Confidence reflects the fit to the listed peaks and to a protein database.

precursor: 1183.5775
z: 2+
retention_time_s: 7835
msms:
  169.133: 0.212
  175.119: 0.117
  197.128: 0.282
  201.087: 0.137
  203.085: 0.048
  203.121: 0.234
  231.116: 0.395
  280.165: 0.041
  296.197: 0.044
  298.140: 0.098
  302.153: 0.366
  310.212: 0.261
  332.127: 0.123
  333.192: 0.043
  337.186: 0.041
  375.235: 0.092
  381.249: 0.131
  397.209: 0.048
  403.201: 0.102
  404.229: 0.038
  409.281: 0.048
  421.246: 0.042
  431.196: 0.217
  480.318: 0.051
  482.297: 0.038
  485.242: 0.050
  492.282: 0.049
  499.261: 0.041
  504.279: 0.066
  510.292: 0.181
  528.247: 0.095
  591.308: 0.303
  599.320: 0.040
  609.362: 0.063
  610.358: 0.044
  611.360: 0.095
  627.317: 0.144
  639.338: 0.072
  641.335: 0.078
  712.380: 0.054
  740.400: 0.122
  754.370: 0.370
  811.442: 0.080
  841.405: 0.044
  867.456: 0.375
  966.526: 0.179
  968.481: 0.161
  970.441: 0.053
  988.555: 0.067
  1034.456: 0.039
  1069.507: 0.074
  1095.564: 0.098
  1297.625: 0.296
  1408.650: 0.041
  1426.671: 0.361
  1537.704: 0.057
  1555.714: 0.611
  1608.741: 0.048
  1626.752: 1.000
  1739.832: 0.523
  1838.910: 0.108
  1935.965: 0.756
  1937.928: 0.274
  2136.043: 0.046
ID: VMAEPVLAEEDSEVLYSETVR
Probability correct: 0.99
Modifications: none; Molecular formula: C102H164N24O38S; Precursor error: +1.9 ppm; Intensity explained: 86%; Backbone bonds with an ion: 17 of 20; Protein: Protein REDUCED CHLOROPLAST COVERAGE 1 (REC1, F4HS99); Taxon: Arabidopsis thaliana; Precursor neutral mass: 2365.140 Da
Fragment annotation:
175.119 y1
375.235 y3
504.279 y4
591.308 y5
754.370 y6
867.456 y7
966.526 y8
1095.564 y9
1297.625 y11
1426.671 y12
1555.714 y13
1626.752 y14
1739.832 y15
1838.910 y16
1935.965 y17
968.481 y17^2
2136.043 y19
231.116 b2
302.153 b3
431.196 b4
528.247 b5
627.317 b6
740.400 b7
811.442 b8
1408.650 y12-H2O
1537.704 y13-H2O
1608.741 y14-H2O
203.121 a2
403.201 a4
599.320 a6
169.133 int. PV-CO
197.128 int. PV
201.087 int. AE
203.085 int. MA
298.140 int. AEP
310.212 int. PVL
332.127 int. MAE
381.249 int. PVLA
397.209 int. AEPV
510.292 int. PVLAE
639.338 int. PVLAEE

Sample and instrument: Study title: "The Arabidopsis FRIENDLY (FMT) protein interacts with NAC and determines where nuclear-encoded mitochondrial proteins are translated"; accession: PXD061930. Organism: Arabidopsis thaliana. The protein sample was treated with trypsin for digestion. MS/MS acquired on Q Exactive Plus.